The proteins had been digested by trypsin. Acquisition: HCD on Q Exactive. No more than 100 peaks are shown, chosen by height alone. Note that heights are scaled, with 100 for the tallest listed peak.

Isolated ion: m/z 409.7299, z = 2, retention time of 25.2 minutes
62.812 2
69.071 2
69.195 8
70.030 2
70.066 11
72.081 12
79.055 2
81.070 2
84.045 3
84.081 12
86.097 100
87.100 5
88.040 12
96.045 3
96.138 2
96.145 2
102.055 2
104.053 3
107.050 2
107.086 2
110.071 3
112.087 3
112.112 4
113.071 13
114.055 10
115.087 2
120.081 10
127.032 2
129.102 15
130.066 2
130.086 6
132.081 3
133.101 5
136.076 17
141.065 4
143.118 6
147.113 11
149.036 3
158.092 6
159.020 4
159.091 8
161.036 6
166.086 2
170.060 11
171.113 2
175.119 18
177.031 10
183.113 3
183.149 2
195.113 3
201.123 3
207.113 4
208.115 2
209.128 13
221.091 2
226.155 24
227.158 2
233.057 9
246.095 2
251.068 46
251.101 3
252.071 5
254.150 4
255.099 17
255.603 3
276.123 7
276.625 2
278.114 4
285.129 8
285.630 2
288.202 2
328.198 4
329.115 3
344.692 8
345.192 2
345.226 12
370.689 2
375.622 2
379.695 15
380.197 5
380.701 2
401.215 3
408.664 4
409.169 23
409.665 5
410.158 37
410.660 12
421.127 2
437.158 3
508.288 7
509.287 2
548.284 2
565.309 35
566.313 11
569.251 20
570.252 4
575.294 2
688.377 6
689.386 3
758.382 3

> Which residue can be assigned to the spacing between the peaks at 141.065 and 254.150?
It works out to 113.085, which fits leucine or isoleucine (L/I) (residue mass 113.084).

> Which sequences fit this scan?
* [Delta:H(2)C(2)]-NLGYGLR (90%)

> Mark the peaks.
86.097 (imm L/I), 87.100 (imm L/I M+1), 112.087 (imm R-NH3), 113.071 (a1), 136.076 (imm Y), 141.065 (b1), 158.092 (y1-NH3), 175.119 (y1), 226.155 (a2), 227.158 (a2 M+1), 254.150 (b2), 278.114 (int(GYG)), 288.202 (y2), 328.198 (y3-NH3), 345.226 (y3), 401.215 (p-NH3++), 508.288 (y4), 509.287 (y4 M+1), 548.284 (y5-NH3), 565.309 (y5), 566.313 (y5 M+1)

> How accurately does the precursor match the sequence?
Theoretical m/z = 409.7296, thus error = +0.7 ppm.

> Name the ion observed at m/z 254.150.
The signal at m/z 254.150 is annotated b2: the first 2 residues (NL), charge 1+.